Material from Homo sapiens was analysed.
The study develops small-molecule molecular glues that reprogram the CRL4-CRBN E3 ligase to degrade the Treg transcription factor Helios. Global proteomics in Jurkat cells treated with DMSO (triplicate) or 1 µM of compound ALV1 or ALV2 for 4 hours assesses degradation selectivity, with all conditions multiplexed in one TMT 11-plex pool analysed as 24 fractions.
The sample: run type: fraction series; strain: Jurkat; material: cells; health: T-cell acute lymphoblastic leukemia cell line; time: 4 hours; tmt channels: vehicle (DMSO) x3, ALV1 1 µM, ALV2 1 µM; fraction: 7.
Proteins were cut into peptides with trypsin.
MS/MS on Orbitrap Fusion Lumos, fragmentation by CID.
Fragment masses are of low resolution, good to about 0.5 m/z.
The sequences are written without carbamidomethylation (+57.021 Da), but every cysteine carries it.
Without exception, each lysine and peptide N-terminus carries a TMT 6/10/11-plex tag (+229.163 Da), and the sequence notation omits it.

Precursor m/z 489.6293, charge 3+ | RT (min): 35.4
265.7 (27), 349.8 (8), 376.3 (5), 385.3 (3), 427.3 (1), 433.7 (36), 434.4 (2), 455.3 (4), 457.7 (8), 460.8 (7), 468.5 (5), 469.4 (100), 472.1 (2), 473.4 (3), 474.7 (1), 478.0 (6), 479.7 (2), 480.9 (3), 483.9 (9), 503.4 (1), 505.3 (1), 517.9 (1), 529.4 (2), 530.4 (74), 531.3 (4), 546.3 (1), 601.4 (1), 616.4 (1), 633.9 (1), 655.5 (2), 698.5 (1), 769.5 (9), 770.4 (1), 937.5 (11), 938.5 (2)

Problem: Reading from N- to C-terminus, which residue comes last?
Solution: It is lysine (K).

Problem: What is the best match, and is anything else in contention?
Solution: GVPATNPAPGK, 0.99

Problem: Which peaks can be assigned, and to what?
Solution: 376.3 (y1) | 530.4 (y3) | 265.7 (y3++) | 698.5 (y5) | 349.8 (y5++) | 457.7 (y7++) | 769.5 (b6) | 385.3 (b6++) | 433.7 (b7++) | 937.5 (b8) | 469.4 (b8++) | 455.3 (a3) | 531.3 (y3 M+1) | 770.4 (b6 M+1) | 938.5 (b8 M+1)